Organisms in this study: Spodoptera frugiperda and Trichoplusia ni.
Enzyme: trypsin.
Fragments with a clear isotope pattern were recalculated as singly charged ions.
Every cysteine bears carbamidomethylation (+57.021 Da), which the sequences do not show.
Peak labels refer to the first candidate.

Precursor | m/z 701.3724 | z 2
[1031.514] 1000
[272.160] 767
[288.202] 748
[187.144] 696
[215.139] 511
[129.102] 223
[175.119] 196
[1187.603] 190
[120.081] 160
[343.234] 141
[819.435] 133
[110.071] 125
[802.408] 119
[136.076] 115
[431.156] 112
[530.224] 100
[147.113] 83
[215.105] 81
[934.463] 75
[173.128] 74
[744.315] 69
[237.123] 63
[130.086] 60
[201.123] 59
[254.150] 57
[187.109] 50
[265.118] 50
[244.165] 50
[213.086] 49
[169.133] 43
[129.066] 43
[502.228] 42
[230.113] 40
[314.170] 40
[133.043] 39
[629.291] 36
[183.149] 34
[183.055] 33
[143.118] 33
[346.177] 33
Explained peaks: 175.119 is y1, 288.202 is y2, 819.435 is y6, 934.463 is y7, 1031.514 is y8, 1187.603 is y10, 215.139 is b2, 272.160 is b3, 802.408 is y6-NH3, 254.150 is b3-H2O, 187.144 is a2, 244.165 is a3, 213.086 is int PD, 314.170 is int VVD, 431.156 is int PDW[Dioxidation], 530.224 is int VPDW[Dioxidation], 629.291 is int PDW[Dioxidation]VV, 744.315 is int PDW[Dioxidation]VVD
Proposed sequence: TLGVPDW[Dioxidation]VVDLR - very likely
Chemical formula: C63H100N16O20; Theoretical neutral mass: 1400.7300 Da; Share of listed intensity explained: 75%; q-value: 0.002; Measured neutral mass: 1400.730 Da